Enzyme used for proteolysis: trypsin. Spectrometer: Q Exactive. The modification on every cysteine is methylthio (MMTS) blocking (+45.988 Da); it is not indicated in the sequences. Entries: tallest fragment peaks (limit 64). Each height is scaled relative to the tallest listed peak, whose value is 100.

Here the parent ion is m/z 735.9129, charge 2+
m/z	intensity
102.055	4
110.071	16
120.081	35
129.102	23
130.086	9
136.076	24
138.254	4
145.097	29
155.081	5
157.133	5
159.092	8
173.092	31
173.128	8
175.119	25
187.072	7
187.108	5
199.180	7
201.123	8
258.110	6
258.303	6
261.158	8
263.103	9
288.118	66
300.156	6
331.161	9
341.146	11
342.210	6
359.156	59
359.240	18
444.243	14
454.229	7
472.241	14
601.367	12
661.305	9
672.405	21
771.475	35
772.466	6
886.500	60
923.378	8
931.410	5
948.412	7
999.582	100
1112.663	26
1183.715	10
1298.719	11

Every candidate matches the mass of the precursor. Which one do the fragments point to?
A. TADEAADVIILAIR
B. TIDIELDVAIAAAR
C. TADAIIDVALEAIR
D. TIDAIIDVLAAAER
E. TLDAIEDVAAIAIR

Option C, TADAIIDVALEAIR. Tally of matched b and y ions: 6 for A, 1 for B, 14 for C, 1 for D and 2 for E.

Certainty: 99%
Assignments: 102.055 is imm E; 145.097 is a2; 155.081 is b2-H2O; 173.092 is b2; 175.119 is y1; 187.072 is int AD; 258.110 is int ADA; 288.118 is b3; 300.156 is int DAI; 331.161 is a4; 341.146 is b4-H2O; 342.210 is y3-NH3; 359.156 is b4; 359.240 is y3; 444.243 is a5; 454.229 is b5-H2O; 472.241 is b5; 601.367 is y5; 672.405 is y6; 771.475 is y7; 886.500 is y8; 999.582 is y9; 1112.663 is y10; 1183.715 is y11; 1298.719 is y12